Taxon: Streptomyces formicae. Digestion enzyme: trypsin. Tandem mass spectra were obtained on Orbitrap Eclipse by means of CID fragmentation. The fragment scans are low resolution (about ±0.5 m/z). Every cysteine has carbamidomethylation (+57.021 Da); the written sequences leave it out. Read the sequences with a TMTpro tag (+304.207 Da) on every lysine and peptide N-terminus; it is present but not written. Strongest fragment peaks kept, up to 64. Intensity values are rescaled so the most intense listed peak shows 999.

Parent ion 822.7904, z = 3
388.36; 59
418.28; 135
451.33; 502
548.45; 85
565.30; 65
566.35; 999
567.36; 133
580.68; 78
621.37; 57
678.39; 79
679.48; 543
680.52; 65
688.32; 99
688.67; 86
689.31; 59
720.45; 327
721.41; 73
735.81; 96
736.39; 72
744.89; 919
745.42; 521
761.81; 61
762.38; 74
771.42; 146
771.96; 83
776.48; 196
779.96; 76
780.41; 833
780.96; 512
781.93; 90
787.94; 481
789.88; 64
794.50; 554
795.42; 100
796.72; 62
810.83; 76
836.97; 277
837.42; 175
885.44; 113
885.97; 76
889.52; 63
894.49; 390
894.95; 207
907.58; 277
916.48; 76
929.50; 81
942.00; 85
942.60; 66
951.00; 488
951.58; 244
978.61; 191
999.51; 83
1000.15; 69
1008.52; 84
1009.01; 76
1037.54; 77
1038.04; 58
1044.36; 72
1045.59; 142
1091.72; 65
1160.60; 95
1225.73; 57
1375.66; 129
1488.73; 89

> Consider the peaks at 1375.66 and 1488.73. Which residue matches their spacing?
The interval measures 113.07 and matches leucine or isoleucine (L/I), residue mass 113.08.

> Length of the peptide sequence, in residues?
17 residues long.

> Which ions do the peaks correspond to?
418.28 -> b1; 451.33 -> y1; 548.45 -> y2-H2O; 566.35 -> y2; 567.36 -> y2 isotope; 679.48 -> y3; 680.52 -> y3 isotope; 688.32 -> b10++; 720.45 -> b4; 721.41 -> b4 isotope; 735.81 -> b11-H2O++; 744.89 -> b11++; 771.42 -> b12-H2O++; 776.48 -> y4-H2O; 780.41 -> b12++; 794.50 -> y4; 795.42 -> y4 isotope; 836.97 -> b13++; 885.44 -> b14-H2O++; 889.52 -> y5-H2O; 894.49 -> b14++; 907.58 -> y5; 942.00 -> b15-H2O++; 951.00 -> b15++; 978.61 -> y6; 999.51 -> b16-H2O++; 1008.52 -> b16++; 1045.59 -> b7; 1091.72 -> y7; 1160.60 -> b8; 1375.66 -> b10; 1488.73 -> b11

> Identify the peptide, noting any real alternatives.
{"LSNTPDLDSQLALDLDK": "99%"}